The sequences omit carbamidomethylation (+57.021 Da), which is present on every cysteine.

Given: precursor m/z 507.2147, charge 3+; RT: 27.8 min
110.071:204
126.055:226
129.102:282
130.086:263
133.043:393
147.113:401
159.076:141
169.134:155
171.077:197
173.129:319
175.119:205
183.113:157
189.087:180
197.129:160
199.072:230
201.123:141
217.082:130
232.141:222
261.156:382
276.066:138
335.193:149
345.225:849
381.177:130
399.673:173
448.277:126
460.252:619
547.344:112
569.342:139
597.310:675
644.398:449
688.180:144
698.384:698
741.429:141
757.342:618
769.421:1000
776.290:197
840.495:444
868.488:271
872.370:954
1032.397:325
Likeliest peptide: ESLSACDCHDLGR [firm, 99%]
Modified residues: only the fixed ones
Explained intensity: 51%
Cleavages seen: 9 of 12
Organism: Schistosoma mansoni
Observed mass: 1518.622 Da
Residues the ladder does not order: E1-S2, L3-A5
Marked peaks:
- 872.370: y7
- 345.225: y3
- 597.310: y5
- 460.252: y4
- 757.342: y6
- 133.043: imm C(cam)
- 1032.397: y8
- 173.129: int SL-CO
- 199.072: b2-H2O
- 232.141: y2
- 175.119: y1
- 110.071: imm H
- 189.087: a2
- 183.113: int SL-H2O
- 201.123: int SL
- 159.076: int SA
- 276.066: int CD
- 217.082: b2
Likely co-fragmented peptide: TSSHTM[Oxidation]DVPVITSK (3+, m/z 506.92): y1 147.113, y3 335.193, y4 448.277, y5 547.344, y6 644.398, b7 776.290

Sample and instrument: Biological source: Schistosoma mansoni. Sample details: material: esophageal fragment; time: adult, 45 days after mouse infection. The protease here was trypsin.